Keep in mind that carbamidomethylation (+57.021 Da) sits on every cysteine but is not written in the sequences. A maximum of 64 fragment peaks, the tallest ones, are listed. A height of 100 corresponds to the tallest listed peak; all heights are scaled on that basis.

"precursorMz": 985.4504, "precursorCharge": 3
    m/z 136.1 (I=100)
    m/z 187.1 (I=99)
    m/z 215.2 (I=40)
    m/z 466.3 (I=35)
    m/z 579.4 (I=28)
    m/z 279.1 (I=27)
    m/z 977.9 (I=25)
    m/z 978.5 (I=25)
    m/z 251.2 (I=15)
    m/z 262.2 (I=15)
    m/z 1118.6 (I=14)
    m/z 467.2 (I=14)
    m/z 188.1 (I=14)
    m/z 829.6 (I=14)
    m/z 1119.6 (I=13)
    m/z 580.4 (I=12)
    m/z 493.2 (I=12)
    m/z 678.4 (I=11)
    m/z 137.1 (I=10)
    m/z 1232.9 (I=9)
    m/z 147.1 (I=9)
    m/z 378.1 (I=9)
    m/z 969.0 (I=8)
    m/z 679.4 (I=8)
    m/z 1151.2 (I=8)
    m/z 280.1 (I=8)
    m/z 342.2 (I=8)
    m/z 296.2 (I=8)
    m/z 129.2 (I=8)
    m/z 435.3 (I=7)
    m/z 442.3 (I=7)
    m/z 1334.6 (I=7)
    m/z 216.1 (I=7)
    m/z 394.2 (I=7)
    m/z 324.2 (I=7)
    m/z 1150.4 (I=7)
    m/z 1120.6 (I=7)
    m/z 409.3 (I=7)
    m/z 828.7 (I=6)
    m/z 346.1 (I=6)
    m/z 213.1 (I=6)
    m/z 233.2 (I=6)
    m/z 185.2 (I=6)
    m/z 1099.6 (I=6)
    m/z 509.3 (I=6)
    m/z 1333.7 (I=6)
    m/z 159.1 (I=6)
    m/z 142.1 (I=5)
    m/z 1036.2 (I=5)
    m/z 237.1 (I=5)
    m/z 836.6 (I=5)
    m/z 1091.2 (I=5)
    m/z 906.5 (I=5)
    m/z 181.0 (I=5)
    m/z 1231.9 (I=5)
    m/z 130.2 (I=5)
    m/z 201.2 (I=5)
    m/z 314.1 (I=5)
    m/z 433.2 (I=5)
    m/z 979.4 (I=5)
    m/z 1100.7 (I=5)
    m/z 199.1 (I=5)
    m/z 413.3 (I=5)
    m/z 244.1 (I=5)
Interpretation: DVYDYTEDPTVHWNTPDEVVIGFDK, high
Elemental formula: C134H188N30O46; Mass error: -0.0 ppm; Matched intensity: 59%; Source protein: Argininosuccinate synthase (argG, A0QYS6); Taxon: Mycolicibacterium smegmatis; Residues the ladder does not order: D1-V2, E7-D8, P9-W13, N14-T15, P16-D17, E18-V19
Peak annotations: 147.1 is y1, 262.2 is y2, 409.3 is y3, 466.3 is y4, 579.4 is y5, 678.4 is y6, 906.5 is y8, 1118.6 is y10, 1333.7 is y12, 977.9 is y17²⁺, 1099.6 is y19²⁺, 1150.4 is y20²⁺, 1231.9 is y21²⁺, 215.2 is b2, 378.1 is b3, 493.2 is b4, 129.2 is y1-H2O, 244.1 is y2-H2O, 187.1 is a2, 136.1 is immonium Y, 159.1 is immonium W, 467.2 is y4+i, 580.4 is y5+i

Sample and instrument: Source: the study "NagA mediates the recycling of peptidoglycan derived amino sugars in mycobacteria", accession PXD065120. The sample under study is from Mycolicibacterium smegmatis. Sample details: material: whole cells; medium: Middlebrook 7H9; time: mid-exponential phase (OD600 0.8); genotype: wild type. Digestion: trypsin. For these measurements the instrument was Orbitrap Fusion. Fragment masses are of low resolution, good to about 0.5 m/z.